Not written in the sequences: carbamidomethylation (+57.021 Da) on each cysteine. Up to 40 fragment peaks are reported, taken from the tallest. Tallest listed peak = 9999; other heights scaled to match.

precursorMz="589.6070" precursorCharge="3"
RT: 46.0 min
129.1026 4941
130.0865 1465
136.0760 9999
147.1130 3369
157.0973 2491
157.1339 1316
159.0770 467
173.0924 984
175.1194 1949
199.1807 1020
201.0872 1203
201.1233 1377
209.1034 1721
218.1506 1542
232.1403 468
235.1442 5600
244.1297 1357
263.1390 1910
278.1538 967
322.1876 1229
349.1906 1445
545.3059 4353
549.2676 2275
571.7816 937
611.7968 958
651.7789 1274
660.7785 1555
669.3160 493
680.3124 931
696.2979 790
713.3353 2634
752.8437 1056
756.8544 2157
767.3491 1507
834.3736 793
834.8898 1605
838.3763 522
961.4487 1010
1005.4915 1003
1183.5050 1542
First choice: VYIAHTDEASMAEAMK [99%]
Mods: none | Elemental formula: C75H119N19O26S2 | Precursor mass error: -1.3 ppm | Intensity explained: 64% | From protein: Transcriptional regulator, LysR family (Pden_0940, A1B0K7) | Location: 215-230 | Organism: Paracoccus denitrificans | Neutral mass: 1765.799 Da | Stretches of unproven order: T6-E8, A12-E13
Explained peaks: y1-H2O+ = 129.1026, y1-NH3+ = 130.0865, imm. Y = 136.0760, y1+ = 147.1130, AS internal = 159.0770, EA-CO internal = 173.0924, EA internal = 201.0872, AH internal = 209.1034, a2+ = 235.1442, b2+ = 263.1390, y2+ = 278.1538, IAH internal = 322.1876, y3+ = 349.1906, y5+ = 549.2676, y12-H2O++ = 651.7789, y12++ = 660.7785, y6+ = 680.3124, y13++ = 696.2979, y14++ = 752.8437, y7+ = 767.3491, y15++ = 834.3736, y8+ = 838.3763, y11+ = 1183.5050

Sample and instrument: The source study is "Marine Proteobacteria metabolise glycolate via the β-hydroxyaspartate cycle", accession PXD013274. Source species: Paracoccus denitrificans PD1222. Experimental condition: strain: PD1222; material: cells; time: mid-exponential phase; extract: SDS lysate, tryptic peptides (SP3). Protease used: trypsin. MS used: Q Exactive.